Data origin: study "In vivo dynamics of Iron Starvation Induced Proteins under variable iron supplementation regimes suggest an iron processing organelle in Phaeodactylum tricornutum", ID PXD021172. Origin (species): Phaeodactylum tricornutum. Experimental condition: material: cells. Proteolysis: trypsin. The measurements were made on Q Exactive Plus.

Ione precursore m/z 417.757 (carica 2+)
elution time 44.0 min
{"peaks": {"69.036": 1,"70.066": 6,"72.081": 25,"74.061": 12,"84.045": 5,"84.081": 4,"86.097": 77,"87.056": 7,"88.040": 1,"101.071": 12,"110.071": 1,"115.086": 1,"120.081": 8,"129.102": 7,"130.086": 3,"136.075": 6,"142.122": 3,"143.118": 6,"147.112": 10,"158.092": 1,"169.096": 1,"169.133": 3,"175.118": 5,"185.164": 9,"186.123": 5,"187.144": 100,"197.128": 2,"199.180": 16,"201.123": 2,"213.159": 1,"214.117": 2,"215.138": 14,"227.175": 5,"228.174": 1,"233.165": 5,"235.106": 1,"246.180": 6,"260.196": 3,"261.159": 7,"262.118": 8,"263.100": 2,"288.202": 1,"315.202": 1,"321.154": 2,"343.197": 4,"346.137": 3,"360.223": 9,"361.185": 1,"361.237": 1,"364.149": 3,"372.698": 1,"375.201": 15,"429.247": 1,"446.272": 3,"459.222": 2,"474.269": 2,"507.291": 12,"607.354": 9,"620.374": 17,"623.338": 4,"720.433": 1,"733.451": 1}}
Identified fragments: 147.11 y1, 246.18 y2, 360.22 y3, 507.29 y4, 620.37 y5, 215.14 b2, 129.10 y1-H2O, 130.09 y1-NH3, 343.20 y3-NH3, 197.13 b2-H2O, 74.06 a1, 187.14 a2, 186.12 int. NV-CO, 199.18 int. LL-CO, 214.12 int. NV, 227.18 int. LL, 233.17 int. LF-CO, 261.16 int. LF, 262.12 int. FN, 361.19 int. FNV, 375.20 int. LFN, 474.27 int. LFNV, 72.08 immonium V, 84.08 immonium K-NH3, 86.10 immonium L/I, 87.06 immonium N, 120.08 immonium F
Top candidate: TLLFNVK, very high
Elemental formula: C40H67N9O10
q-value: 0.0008
Protein match: peptidylprolyl isomerase (PTTT1_LOCUS14884, A0A8J9S3Z4)
Residues: 138-144
Observed mass: 833.499 Da